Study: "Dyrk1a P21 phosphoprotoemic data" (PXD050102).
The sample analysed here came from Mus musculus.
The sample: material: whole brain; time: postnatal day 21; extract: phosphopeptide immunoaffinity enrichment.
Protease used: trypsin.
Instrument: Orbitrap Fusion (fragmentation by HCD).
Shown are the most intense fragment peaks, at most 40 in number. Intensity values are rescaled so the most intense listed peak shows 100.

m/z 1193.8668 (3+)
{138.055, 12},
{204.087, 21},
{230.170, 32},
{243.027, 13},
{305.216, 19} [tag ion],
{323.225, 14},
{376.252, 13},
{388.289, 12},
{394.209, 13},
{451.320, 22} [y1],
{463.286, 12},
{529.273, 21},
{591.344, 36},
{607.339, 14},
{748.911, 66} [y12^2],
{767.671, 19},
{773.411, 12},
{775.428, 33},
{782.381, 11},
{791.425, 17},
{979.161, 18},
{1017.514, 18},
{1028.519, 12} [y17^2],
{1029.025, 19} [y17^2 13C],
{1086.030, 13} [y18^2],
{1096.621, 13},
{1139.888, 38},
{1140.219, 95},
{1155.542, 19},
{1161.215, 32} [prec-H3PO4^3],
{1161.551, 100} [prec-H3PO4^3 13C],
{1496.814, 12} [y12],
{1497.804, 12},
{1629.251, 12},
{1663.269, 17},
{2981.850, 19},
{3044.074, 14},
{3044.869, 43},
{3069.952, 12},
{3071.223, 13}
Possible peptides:
1) (ac)-AM(ox)GDDK(tmtpro)S(ph)FDDEESVDGNRPSSAASAFK(tmtpro) - toss-up, 60%